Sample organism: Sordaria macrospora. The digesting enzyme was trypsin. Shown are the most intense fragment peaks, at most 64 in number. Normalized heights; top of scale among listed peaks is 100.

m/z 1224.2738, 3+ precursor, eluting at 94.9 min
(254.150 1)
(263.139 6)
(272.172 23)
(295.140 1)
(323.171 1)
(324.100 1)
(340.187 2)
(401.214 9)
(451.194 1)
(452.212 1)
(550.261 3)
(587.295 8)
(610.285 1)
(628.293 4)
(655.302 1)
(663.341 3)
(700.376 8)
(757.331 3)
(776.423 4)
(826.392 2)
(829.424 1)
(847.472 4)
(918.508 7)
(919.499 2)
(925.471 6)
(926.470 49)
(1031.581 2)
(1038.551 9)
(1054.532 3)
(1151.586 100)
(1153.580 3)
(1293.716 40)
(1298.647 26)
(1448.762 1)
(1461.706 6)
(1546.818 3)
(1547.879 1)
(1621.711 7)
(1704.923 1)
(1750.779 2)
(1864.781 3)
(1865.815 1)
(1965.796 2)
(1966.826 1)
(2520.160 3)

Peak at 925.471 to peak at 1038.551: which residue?
Here the gap is 113.080, a match for leucine or isoleucine (L/I) with its residue mass of 113.084.

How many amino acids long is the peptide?
32 residues long.

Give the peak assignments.
PGV internal (254.150); b_2 (263.139); y_2 (272.172); PQP internal (323.171); C[Carbamidomethyl]Y internal (324.100); PEL internal (340.187); y_3 (401.214); PTDH internal (451.194); PQPE internal (452.212); PTDHV internal (550.261); y_4 (587.295); PELWE internal (655.302); PTDHVL internal (663.341); y_5 (700.376); y_6 (829.424); b_8 (925.471); y_7 (926.470); b_9 (1038.551); y_8 (1054.532); y_9 (1151.586); b_12 (1293.716); y_10 (1298.647); y_11 (1461.706); b_17 (1704.923); y_13 (1750.779); y_14 (1865.815); y_15 (1966.826); y_22 (2520.160)

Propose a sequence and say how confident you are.
YVIPTDHVLLAAPGVSATDEC[Carbamidomethyl]YFPQPELWEPR, probability 99%

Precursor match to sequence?
Computed m/z 1224.2677, giving +5.0 ppm error.

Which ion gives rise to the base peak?
Ion: y_9. m/z: 1151.586. Corresponds to the last 9 residues (PQPELWEPR), charge 1+.